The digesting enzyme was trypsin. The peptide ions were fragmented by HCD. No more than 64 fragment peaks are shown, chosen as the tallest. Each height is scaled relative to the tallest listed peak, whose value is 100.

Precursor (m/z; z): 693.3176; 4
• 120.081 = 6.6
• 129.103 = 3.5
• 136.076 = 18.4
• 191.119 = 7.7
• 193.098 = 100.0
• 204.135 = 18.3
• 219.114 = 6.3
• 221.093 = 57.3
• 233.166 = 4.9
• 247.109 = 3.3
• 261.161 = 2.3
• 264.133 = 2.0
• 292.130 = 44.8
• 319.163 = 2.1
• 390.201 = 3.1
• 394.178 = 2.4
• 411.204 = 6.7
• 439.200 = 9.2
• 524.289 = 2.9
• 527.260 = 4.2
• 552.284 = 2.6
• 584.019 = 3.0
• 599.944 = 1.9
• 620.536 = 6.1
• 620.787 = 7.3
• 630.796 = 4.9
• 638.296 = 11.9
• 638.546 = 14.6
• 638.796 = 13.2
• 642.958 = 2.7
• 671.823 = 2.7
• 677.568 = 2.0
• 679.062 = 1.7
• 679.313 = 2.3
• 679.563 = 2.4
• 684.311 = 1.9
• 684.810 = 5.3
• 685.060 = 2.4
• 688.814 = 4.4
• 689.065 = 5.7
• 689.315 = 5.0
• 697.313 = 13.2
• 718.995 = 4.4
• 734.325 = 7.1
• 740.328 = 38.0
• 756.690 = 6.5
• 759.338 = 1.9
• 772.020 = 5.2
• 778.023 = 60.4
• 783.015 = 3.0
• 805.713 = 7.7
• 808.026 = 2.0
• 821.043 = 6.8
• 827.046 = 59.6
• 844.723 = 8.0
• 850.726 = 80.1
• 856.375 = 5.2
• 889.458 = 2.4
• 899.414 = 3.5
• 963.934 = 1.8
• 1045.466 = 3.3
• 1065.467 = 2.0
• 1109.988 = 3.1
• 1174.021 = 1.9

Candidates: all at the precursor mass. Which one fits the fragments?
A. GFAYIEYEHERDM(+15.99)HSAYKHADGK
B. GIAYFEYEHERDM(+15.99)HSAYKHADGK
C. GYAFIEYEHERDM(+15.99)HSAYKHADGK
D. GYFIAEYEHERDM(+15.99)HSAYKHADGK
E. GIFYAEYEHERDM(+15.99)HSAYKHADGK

C. b and y ion matches: 19 for A, 17 for B, 23 for C, 19 for D and 17 for E.

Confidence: high
Marked peaks:
- 120.081: imm. F
- 129.103: y1-H2O
- 136.076: imm. Y
- 191.119: AF-CO internal
- 193.098: a2
- 204.135: y2
- 219.114: AF internal
- 221.093: b2
- 233.166: FI-CO internal
- 261.161: FI internal
- 264.133: y5²⁺
- 292.130: b3
- 319.163: y3
- 390.201: y4
- 411.204: a4
- 439.200: b4
- 524.289: a5
- 527.260: y5
- 552.284: b5
- 599.944: y15³⁺
- 620.536: y20⁴⁺
- 620.787: y20⁴⁺ iso1
- 630.796: y11²⁺
- 638.296: y21⁴⁺
- 638.546: y21⁴⁺ iso1
- 638.796: y21⁴⁺ iso2
- 642.958: y16³⁺
- 679.062: y22⁴⁺
- 679.313: y22⁴⁺ iso1
- 679.563: y22⁴⁺ iso2
- 688.814: precursor-H2O⁴⁺
- 689.065: precursor-NH3⁴⁺
- 689.315: b11-H2O²⁺
- 697.313: y17³⁺
- 740.328: y18³⁺
- 778.023: y19³⁺
- 827.046: y20³⁺
- 850.726: y21³⁺
- 856.375: b21³⁺
- 889.458: y8
- 899.414: y15²⁺
- 963.934: y16²⁺
- 1045.466: y17²⁺
- 1109.988: y18²⁺